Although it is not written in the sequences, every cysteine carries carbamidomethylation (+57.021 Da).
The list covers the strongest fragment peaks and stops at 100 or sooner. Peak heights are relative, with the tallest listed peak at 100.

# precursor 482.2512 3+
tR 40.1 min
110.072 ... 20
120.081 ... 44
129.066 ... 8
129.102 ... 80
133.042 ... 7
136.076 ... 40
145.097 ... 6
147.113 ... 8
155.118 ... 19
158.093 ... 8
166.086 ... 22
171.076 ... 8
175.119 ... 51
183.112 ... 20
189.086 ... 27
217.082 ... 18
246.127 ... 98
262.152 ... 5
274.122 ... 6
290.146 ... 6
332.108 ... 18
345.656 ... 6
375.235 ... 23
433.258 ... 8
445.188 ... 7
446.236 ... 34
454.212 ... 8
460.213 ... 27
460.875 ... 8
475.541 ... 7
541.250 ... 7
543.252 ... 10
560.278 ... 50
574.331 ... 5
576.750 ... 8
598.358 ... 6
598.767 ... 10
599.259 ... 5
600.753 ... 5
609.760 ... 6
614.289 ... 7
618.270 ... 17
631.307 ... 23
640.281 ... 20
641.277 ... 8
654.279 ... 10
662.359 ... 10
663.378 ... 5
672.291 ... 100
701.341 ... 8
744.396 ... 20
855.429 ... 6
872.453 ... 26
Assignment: TDDLKQLANGVDR (99%)
Formula: C59H101N19O23
Theoretical neutral mass: 1443.7318 Da
Share of listed intensity explained: 31%
Cleavages seen: 10 of 12
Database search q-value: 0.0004
Species: Homo sapiens
Peptide ends: one end was not made by the enzyme
Residues the ladder does not order: T1-D2, G10-V11
Explained peaks:
ion	m/z
y_1-17	158.09
y_1	175.12
a_2	189.09
b_2	217.08
y_2	290.15
b_3	332.11
b_4	445.19
y_4	446.24
y_5-17	543.25
y_5	560.28
y_6-17	614.29
y_6	631.31
b_6	701.34
y_7	744.40
y_8-17	855.43
y_8	872.45

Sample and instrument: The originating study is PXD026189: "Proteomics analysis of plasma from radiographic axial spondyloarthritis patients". Species: Homo sapiens. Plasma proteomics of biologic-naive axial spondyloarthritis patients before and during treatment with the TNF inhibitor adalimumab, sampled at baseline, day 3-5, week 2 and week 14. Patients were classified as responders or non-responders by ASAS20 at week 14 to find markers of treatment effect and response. Sample details: material: depleted plasma; time: baseline; treatment: none (pre-treatment); clinical group: axial spondyloarthritis, non-responder. Protein digestion was performed with trypsin. The mass spectrometer used for acquisition was Q Exactive HF.